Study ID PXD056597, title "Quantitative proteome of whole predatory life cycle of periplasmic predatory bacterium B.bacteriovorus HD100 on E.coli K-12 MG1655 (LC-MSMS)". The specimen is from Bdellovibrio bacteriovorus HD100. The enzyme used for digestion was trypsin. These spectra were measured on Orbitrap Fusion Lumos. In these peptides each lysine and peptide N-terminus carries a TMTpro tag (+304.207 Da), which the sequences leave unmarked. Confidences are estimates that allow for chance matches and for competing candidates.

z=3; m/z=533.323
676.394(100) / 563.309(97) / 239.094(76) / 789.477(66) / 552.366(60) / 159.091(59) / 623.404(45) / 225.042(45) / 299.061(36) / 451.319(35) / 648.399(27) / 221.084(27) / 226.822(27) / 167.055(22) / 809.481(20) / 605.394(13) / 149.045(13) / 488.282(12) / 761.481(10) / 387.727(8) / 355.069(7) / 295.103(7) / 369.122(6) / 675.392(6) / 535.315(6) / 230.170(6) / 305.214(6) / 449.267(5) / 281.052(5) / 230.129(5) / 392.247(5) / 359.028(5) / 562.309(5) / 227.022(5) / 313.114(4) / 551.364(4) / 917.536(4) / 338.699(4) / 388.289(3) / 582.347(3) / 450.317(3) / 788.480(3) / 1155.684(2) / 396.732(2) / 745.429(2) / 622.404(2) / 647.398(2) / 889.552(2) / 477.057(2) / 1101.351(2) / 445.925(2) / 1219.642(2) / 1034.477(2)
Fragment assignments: 451.319 y1, 552.366 y2, 623.404 y3, 809.481 y4, 392.247 b1, 449.267 b2, 563.309 b3, 676.394 b4, 789.477 b5, 605.394 y3-H2O, 396.732 y4-NH3(2+), 535.315 a3, 648.399 a4, 761.481 a5, 159.091 imm. W, 305.214 intact tag
Assignment: SGNLLWATK
Confidence: 0.99
Close rivals: none close
Monoisotopic mass: 1596.9485 Da | Explained intensity: 60% | Bond coverage: 8 of 8 | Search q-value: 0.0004 | Protein's organism: Bdellovibrio bacteriovorus